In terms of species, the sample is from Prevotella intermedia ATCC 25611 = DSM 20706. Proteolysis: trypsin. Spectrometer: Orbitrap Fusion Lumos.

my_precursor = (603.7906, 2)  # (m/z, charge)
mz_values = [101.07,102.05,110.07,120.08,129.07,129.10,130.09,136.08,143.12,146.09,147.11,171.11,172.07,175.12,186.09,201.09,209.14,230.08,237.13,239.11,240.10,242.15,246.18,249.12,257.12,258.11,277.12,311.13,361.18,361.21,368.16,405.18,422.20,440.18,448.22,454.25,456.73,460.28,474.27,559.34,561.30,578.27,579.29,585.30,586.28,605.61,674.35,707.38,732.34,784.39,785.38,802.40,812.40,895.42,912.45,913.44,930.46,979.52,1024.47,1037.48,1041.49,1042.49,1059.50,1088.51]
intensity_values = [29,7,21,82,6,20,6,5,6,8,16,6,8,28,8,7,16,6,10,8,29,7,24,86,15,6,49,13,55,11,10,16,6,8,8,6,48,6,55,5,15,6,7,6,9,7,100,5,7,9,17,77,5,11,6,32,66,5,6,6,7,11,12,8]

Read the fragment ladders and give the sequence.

With m/z 603.7906 and charge 2+, the precursor has a neutral mass of 1205.567 Da.

From the C-terminus, the y series, with water plus one proton (19.018) as its origin:
y1 175.12: +156.10 = R
y? 361.18: +186.06 = a mass that would fit W, or A + D, or E + G
y? 474.27: +113.09 = L/I
y? 674.35: +200.08 = a mass that would fit A + E
y? 802.40: +128.05 = Q
y? 930.46: +128.06 = Q
y? 1059.50: +129.04 = E
Gap from the last y ion to MH+: 147.07 = F

With a proton (1.007) as the starting point, the b ladder from the N-terminus reads:
b2 277.12: +276.11 = a mass that would fit E + F
b3 405.18: +128.06 = Q

Combined: FEQQ(200.08 Da)L(186.06 Da)R. These steps give only the mass of each gap. Read L as L or I.

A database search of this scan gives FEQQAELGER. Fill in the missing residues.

- AE: calculated 200.080, observed 200.08
- GE: calculated 186.064, observed 186.06
Total: 1205.568 Da calculated, 1205.567 Da from the precursor.

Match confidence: 0.99
Fragment ions:
175.12  y1
361.18  y3
474.27  y4
674.35  y6
802.40  y7
930.46  y8
1059.50  y9
277.12  b2
405.18  b3
585.30  y5-H2O
586.28  y5-NH3
784.39  y7-H2O
785.38  y7-NH3
912.45  y8-H2O
913.44  y8-NH3
456.73  y8-H2O^2+
1041.49  y9-H2O
249.12  a2
143.12  internal-LG-CO
171.11  internal-LG
201.09  internal-AE
240.10  internal-EQ-H2O
257.12  internal-QQ
258.11  internal-EQ
101.07  immonium Q
102.05  immonium E
120.08  immonium F